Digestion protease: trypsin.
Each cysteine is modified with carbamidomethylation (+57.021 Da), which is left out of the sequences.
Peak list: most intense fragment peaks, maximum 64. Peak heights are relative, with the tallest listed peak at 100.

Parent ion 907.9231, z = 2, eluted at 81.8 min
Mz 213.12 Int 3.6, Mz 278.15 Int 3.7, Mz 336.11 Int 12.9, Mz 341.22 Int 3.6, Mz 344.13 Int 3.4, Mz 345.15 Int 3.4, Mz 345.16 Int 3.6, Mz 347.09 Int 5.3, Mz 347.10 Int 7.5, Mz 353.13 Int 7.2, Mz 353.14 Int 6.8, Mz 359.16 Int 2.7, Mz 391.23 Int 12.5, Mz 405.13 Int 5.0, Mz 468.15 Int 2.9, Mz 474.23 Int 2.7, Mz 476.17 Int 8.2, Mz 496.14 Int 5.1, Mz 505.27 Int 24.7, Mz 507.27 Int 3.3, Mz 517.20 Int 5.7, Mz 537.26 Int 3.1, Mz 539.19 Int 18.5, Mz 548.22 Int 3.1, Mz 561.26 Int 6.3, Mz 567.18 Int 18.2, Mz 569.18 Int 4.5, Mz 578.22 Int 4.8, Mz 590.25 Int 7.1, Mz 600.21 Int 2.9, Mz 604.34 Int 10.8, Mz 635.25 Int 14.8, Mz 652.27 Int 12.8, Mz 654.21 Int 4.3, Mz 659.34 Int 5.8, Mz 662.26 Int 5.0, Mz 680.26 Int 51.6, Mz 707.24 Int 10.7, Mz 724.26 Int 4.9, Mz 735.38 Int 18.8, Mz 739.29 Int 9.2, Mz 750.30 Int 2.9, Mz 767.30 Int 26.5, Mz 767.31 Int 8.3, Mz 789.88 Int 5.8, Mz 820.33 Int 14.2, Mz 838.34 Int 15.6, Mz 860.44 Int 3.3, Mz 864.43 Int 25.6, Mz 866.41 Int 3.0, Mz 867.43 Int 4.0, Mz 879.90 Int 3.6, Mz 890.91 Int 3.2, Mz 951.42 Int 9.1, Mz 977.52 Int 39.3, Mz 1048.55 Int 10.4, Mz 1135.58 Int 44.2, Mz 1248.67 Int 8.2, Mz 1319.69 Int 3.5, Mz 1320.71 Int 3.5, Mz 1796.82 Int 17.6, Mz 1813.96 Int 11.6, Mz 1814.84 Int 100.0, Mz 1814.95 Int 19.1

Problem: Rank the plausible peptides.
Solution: GYDCALSAIEMVNLMK (0.99)

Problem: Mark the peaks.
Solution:
278.15 y2
336.11 b3
391.23 y3
496.14 b4
505.27 y4
539.19 a5
567.18 b5
604.34 y5
652.27 a6
662.26 b6-18
680.26 b6
735.38 y6
767.30 b7
820.33 b8-18
838.34 b8
864.43 y7
951.42 b9
977.52 y8
1048.55 y9
1135.58 y10
1248.67 y11
1319.69 y12
1814.84 parent

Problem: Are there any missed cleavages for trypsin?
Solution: No, none.

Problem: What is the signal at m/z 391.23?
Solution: m/z 391.23 corresponds to y3, i.e. the last 3 residues (LMK), charge 1+.